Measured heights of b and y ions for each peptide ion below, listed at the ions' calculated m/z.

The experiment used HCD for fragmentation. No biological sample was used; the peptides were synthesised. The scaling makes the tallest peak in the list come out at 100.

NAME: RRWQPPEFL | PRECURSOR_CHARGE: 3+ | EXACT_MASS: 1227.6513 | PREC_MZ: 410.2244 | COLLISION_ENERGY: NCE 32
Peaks
- 132.102(23) [y1]
- 279.170(7) [y2]
- 313.210(2) [b2]
- 314.177(19) [b4(2+)]
- 362.704(16) [b5(2+)]
- 411.230(12) [b6(2+)]
- 475.751(100) [b7(2+)]
- 499.289(2) [b3]
- 549.286(4) [b8(2+)]
- 627.347(4) [b4]
- 950.495(3) [b7]

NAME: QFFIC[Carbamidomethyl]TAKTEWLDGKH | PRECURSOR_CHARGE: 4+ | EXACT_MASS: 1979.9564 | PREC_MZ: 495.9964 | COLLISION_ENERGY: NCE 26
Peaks
- 156.077(89) [y1]
- 171.100(9) [y3(2+)]
- 228.614(9) [y4(2+)]
- 276.134(6) [b2]
- 285.156(11) [y5(2+)]
- 341.193(15) [y3]
- 378.195(11) [y6(2+)]
- 423.203(4) [b3]
- 429.223(9) [y11(3+)]
- 456.220(87) [y4]
- 482.566(100) [y12(3+)]
- 493.241(2) [y8(2+)]
- 520.261(68) [y13(3+)]
- 536.287(4) [b4]
- 557.288(9) [y9(2+)]
- 569.284(66) [y14(3+)]
- 592.807(15) [y10(2+)]
- 618.307(6) [y15(3+)]
- 643.330(36) [y11(2+)]
- 706.837(4) [b11(2+)]
- 723.346(53) [y12(2+)]
- 755.383(4) [y6]
- 779.888(9) [y13(2+)]

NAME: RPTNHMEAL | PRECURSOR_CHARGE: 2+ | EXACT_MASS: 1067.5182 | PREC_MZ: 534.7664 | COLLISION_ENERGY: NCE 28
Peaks
- 132.102(7) [y1]
- 203.139(7) [y2]
- 254.161(1) [b2]
- 303.659(20) [b5(2+)]
- 369.179(18) [b6(2+)]
- 433.701(100) [b7(2+)]
- 463.222(2) [y4]
- 469.219(71) [b8(2+)]
- 600.281(1) [y5]
- 606.311(30) [b5]
- 737.351(14) [b6]
- 866.394(6) [b7]
- 937.431(2) [b8]

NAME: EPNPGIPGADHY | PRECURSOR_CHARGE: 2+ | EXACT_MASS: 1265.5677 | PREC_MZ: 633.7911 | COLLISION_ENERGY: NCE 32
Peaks
- 182.081(9) [y1]
- 227.103(4) [b2]
- 319.140(17) [y2]
- 341.146(9) [b3]
- 434.167(4) [y3]
- 463.722(7) [y9(2+)]
- 505.204(2) [y4]
- 562.226(3) [y5]
- 608.304(4) [b6]
- 659.278(100) [y6]
- 772.362(4) [y7]
- 829.384(5) [y8]
- 926.437(19) [y9]
- 1040.480(3) [y10]

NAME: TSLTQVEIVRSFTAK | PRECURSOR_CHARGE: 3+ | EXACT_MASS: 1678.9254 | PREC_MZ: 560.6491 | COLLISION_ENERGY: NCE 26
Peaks
- 147.113(3) [y1]
- 189.087(23) [b2]
- 302.171(3) [b3]
- 403.219(3) [b4]
- 461.279(3) [y8(2+)]
- 525.801(7) [y9(2+)]
- 553.298(3) [y5]
- 575.335(16) [y10(2+)]
- 630.346(4) [b6]
- 639.364(30) [y11(2+)]
- 681.375(4) [b12(2+)]
- 689.888(100) [y12(2+)]
- 709.399(1) [y6]
- 746.430(84) [y13(2+)]
- 789.946(33) [y14(2+)]
- 921.552(2) [y8]
- 1050.594(3) [y9]
- 1149.663(2) [y10]

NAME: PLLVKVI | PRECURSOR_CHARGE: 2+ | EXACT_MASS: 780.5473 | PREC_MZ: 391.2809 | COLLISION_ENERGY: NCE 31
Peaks
- 132.102(29) [y1]
- 211.144(100) [b2]
- 231.170(17) [y2]
- 324.228(67) [b3]
- 325.734(14) [b6(2+)]
- 359.265(48) [y3]
- 423.297(26) [b4]
- 458.334(12) [y4]
- 571.418(13) [y5]
- 684.502(15) [y6]

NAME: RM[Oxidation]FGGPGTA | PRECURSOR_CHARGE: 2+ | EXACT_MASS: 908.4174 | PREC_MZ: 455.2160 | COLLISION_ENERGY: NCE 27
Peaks
- 191.103(23) [y2]
- 254.620(2) [b4(2+)]
- 283.131(3) [b5(2+)]
- 304.144(5) [b2]
- 331.658(4) [b6(2+)]
- 345.177(11) [y4]
- 360.168(23) [b7(2+)]
- 410.692(40) [b8(2+)]
- 451.212(7) [b3]
- 508.234(11) [b4]
- 565.255(100) [b5]
- 606.288(1) [y7]
- 719.329(69) [b7]
- 820.377(11) [b8]

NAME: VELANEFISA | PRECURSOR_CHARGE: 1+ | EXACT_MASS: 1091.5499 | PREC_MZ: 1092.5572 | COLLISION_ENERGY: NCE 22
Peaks
- 342.202(3) [b3]
- 413.239(3) [b4]
- 437.239(2) [y4]
- 527.282(9) [b5]
- 566.282(2) [y5]
- 656.325(36) [b6]
- 680.325(9) [y6]
- 751.362(6) [y7]
- 803.393(74) [b7]
- 864.446(9) [y8]
- 916.477(100) [b8]
- 1003.509(30) [b9]

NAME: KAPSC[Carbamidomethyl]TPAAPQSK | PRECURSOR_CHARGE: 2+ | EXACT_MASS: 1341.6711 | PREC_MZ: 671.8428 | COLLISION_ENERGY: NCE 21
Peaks
- 147.113(2) [y1]
- 200.139(10) [b2]
- 234.145(6) [y2]
- 459.256(20) [y4]
- 530.293(3) [y5]
- 572.277(100) [y11(2+)]
- 607.795(52) [y12(2+)]
- 645.302(3) [b6]
- 698.383(9) [y7]
- 799.431(4) [y8]
- 813.392(3) [b8]
- 884.429(15) [b9]
- 959.461(3) [y9]
- 1046.494(2) [y10]
- 1109.541(4) [b11]
- 1143.546(23) [y11]
- 1196.573(2) [b12]
- 1214.583(7) [y12]

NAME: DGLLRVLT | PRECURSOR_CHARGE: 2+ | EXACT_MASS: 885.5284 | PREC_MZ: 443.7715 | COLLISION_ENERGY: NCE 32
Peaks
- 120.066(26) [y1]
- 173.056(13) [b2]
- 233.150(5) [y2]
- 278.166(7) [b5(2+)]
- 286.140(12) [b3]
- 488.319(27) [y4]
- 555.325(34) [b5]
- 601.403(100) [y5]
- 654.393(32) [b6]
- 714.487(16) [y6]
- 767.477(17) [b7]
- 771.509(4) [y7]

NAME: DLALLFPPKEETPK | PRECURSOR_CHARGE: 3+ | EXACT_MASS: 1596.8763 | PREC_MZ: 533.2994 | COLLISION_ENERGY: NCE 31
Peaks
- 147.113(3) [y1]
- 229.118(60) [b2]
- 244.166(15) [y2]
- 300.155(26) [b3]
- 345.213(3) [y3]
- 413.239(5) [b4]
- 414.727(6) [y7(2+)]
- 463.253(100) [y8(2+)]
- 474.256(3) [y4]
- 536.787(31) [y9(2+)]
- 593.329(15) [y10(2+)]
- 603.298(2) [y5]
- 649.871(26) [y11(2+)]
- 685.390(60) [y12(2+)]
- 731.393(2) [y6]
- 828.446(19) [y7]
- 925.499(69) [y8]
- 1072.567(10) [y9]
- 1185.651(3) [y10]

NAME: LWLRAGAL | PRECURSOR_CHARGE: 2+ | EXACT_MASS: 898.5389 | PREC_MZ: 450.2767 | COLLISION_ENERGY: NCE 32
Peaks
- 132.102(7) [y1]
- 203.139(2) [y2]
- 300.171(9) [b2]
- 331.198(1) [y4]
- 487.299(19) [y5]
- 569.356(2) [b4]
- 600.383(100) [y6]
- 697.414(4) [b6]
- 768.452(8) [b7]
- 786.462(52) [y7]

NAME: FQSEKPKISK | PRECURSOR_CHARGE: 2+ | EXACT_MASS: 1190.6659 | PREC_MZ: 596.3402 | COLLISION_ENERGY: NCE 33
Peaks
- 147.113(26) [y1]
- 234.145(36) [y2]
- 276.134(51) [b2]
- 347.229(14) [y3]
- 522.806(17) [y9(2+)]
- 572.377(64) [y5]
- 700.472(18) [y6]
- 829.514(17) [y7]
- 916.546(100) [y8]
- 958.536(15) [b8]

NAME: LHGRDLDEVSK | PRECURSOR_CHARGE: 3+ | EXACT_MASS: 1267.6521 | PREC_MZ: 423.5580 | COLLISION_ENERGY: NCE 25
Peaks
- 147.113(11) [y1]
- 234.145(11) [y2]
- 251.150(29) [b2]
- 290.154(4) [b5(2+)]
- 333.213(5) [y3]
- 346.696(2) [b6(2+)]
- 404.209(9) [b7(2+)]
- 462.256(5) [y4]
- 468.730(21) [b8(2+)]
- 509.762(100) [y9(2+)]
- 518.265(11) [b9(2+)]
- 561.781(7) [b10(2+)]
- 577.283(2) [y5]
- 578.291(55) [y10(2+)]
- 579.300(7) [b5]
- 936.453(5) [b8]